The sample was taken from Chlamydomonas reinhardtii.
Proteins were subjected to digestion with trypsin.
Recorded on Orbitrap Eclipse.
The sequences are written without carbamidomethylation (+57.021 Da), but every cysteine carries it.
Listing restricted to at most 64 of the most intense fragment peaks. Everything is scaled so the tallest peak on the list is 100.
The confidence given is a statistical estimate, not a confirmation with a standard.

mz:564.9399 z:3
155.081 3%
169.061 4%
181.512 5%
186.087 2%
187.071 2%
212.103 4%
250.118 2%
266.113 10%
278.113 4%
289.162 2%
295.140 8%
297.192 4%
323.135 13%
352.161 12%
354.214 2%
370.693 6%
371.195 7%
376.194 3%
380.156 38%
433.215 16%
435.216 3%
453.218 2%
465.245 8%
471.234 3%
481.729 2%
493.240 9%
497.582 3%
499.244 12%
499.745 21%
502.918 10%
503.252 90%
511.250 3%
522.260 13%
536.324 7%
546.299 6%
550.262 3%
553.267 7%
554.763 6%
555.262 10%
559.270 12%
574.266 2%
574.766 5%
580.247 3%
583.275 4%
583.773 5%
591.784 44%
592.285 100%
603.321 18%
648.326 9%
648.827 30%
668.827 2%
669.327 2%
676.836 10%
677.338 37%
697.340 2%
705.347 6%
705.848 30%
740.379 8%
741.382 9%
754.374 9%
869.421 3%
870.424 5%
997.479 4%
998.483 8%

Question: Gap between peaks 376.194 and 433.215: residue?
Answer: The separation is 57.021, consistent with glycine (G) at residue mass 57.021.

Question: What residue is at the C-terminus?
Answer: Arginine, i.e. R.

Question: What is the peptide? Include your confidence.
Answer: EGPGGLGQGAEHGIGSGGR
Reliability: 99%

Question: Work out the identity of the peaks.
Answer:
mz,ion
169.06,b2-H2O
187.07,b2
212.10,internal GPG
266.11,b3-H2O
289.16,y3
323.14,b4-H2O
370.69,y8^2+
376.19,y4
380.16,b5-H2O
433.22,y5
435.22,y9^2+
493.24,b6-H2O
499.24,y11^2+
502.92,y17^3+
511.25,b6
546.30,y6
550.26,b7-H2O
554.76,y12-NH3^2+
583.28,y13-NH3^2+
583.77,y13-NH3^2+ iso1
591.78,y13^2+
603.32,y7
648.33,y14^2+
676.84,y15^2+
705.35,y16^2+
740.38,y8
869.42,y9
997.48,y11